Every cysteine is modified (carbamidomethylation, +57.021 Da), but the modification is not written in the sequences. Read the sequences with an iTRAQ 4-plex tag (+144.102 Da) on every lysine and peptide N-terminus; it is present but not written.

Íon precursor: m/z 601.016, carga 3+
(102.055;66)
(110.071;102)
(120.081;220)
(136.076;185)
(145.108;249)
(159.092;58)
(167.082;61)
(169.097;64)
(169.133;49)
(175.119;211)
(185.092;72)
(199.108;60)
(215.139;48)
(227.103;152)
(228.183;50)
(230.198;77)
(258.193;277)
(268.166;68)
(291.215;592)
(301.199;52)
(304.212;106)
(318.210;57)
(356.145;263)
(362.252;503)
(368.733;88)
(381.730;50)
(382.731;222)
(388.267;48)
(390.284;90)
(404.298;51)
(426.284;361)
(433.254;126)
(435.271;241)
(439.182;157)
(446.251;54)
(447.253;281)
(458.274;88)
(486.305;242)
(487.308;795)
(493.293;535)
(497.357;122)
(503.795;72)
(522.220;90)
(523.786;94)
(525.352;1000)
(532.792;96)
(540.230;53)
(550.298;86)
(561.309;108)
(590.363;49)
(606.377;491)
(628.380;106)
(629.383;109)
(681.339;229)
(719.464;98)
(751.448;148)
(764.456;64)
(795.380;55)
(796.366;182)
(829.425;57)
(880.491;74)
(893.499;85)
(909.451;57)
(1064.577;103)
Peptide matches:
  LPAVPEETTILMAK (confidence 99%)
PTMs: only the fixed ones; Monoisotopic mass: 1800.0310 Da; Bonds covered: 10 of 13; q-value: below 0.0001; Source protein: Interferon-inducible GTPase 5 (Irgc, Q8C262); Residues: 6-19; Protein's organism: Mus musculus; Neutral mass: 1800.026 Da
Fragment matches: b4+ at 525.352, y1+ at 291.215, y3+ at 493.293, y2+ at 362.252, y4+ at 606.377, b3+ at 426.284, b1+ at 258.193, int. PEE at 356.145, tag ion at 145.108, b6+ at 751.448, a4+ at 497.357, b9-H2O+ at 1064.577, y5+ at 719.464, a1+ at 230.198, b7+ at 880.491, int. PAV at 268.166, imm. E at 102.055

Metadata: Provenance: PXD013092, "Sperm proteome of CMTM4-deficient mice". Sample source (organism): Mus musculus. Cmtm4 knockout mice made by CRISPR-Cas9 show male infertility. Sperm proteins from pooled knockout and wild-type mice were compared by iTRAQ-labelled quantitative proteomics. The sample: material: sperm; itraq mix: Cmtm4 knockout and wild type. Proteins were digested with trypsin. Acquisition was done on Q Exactive.